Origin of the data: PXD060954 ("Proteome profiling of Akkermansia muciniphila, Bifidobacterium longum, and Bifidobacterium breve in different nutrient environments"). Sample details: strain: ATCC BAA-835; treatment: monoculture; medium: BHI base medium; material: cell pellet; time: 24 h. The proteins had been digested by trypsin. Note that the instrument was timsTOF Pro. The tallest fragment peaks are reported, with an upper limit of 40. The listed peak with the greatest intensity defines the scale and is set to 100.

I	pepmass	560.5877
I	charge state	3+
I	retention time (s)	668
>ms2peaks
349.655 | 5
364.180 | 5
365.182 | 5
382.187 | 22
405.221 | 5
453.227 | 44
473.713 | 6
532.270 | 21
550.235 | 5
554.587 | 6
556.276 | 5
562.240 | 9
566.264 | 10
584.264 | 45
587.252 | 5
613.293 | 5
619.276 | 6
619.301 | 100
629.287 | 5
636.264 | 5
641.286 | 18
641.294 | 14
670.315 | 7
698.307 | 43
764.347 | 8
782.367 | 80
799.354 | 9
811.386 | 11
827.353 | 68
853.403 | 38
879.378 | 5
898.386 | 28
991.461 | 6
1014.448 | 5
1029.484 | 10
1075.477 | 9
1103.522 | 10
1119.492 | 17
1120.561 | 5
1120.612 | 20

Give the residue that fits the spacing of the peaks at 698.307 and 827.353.
It works out to 129.046, which fits glutamate (E) (residue mass 129.043).

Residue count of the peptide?
Residues: 16.

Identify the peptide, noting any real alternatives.
1. HIMAMGGEAYSQEGAK	99%

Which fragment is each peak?
m/z 532.27: y5
m/z 619.30: y6 +S
m/z 782.37: y7 +Y
m/z 853.40: y8 +A
m/z 382.19: b3 +HIM
m/z 453.23: b4 +A
m/z 584.26: b5 +M
m/z 641.29: b6 +G
m/z 698.31: b7 +G
m/z 349.66: b7^2
m/z 827.35: b8 +E
m/z 898.39: b9 +A
m/z 764.35: y7-18
m/z 364.18: b3-18
m/z 566.26: b5-18
m/z 613.29: a6
m/z 670.32: a7
m/z 799.35: a8
m/z 554.59: precursor-18^3

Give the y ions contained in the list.
y5, y6, y7 and y8.

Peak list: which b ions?
b3, b4, b5, b6, b7, b8 and b9.

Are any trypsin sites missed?
The peptide contains none.

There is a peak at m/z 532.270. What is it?
The ion y5 gives the peak at m/z 532.270; it corresponds to the last 5 residues (QEGAK), charge 1+.